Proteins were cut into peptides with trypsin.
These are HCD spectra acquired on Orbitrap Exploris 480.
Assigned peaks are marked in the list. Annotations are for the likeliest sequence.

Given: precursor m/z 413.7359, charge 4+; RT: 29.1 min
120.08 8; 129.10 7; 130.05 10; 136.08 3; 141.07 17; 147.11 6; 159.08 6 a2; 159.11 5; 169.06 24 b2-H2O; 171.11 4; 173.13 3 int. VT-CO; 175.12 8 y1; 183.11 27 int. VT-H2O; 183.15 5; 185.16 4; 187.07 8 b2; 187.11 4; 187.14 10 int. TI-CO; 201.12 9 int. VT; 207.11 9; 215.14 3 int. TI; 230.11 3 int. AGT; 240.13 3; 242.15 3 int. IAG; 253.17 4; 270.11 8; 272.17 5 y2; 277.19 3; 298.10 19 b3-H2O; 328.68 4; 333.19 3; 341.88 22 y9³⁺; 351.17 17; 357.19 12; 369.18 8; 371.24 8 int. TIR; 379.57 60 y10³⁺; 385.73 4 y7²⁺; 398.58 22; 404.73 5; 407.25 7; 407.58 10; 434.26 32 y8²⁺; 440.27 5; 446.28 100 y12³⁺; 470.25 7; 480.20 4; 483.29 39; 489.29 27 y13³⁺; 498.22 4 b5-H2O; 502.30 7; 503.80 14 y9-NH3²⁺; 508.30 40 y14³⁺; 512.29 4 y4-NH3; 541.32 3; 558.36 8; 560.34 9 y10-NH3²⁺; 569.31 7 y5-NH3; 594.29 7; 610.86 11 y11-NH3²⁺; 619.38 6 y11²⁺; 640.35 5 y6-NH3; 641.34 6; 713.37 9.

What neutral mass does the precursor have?
The neutral mass is 1650.914 Da, from (m/z − 1.00728) × 4.

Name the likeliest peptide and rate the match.
EGEVTIRPIAGTRPR (almost certain)

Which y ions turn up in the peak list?
y1, y2, y7, y8, y9, y10, y11, y12, y13 and y14.